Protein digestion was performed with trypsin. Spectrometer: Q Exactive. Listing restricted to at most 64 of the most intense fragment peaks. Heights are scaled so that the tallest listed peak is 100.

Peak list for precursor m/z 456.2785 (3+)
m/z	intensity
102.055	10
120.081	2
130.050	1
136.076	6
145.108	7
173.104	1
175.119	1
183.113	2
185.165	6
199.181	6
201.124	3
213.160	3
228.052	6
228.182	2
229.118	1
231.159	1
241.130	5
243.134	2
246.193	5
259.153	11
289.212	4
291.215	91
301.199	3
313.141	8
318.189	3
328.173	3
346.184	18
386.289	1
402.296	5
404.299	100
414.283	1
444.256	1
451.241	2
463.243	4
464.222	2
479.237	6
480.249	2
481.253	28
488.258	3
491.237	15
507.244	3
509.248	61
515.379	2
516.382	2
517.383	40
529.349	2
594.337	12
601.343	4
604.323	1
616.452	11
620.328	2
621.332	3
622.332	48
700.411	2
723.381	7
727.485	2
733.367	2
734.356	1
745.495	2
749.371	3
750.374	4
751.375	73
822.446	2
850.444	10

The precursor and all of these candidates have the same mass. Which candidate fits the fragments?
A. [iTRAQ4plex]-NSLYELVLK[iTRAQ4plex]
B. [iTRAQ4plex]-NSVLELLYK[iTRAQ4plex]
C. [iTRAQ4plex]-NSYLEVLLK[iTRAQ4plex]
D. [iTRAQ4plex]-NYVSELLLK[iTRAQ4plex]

Option C: [iTRAQ4plex]-NSYLEVLLK[iTRAQ4plex].

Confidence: 0.99
Fragment assignments: 102.055 (Imm-E), 136.076 (Imm-Y), 145.108 (whole tag), 185.165 (internal VL-CO), 201.124 (internal EV-CO), 213.160 (internal VL), 229.118 (internal EV), 231.159 (a1), 243.134 (internal LE), 259.153 (b1), 291.215 (y1), 318.189 (a2), 328.173 (b2-H2O), 346.184 (b2), 386.289 (y2-H2O), 404.299 (y2), 481.253 (a3), 491.237 (b3-H2O), 509.248 (b3), 517.383 (y3), 594.337 (a4), 604.323 (b4-H2O), 616.452 (y4), 622.332 (b4), 723.381 (a5), 727.485 (y5-H2O), 733.367 (b5-H2O), 745.495 (y5), 751.375 (b5), 822.446 (a6), 850.444 (b6)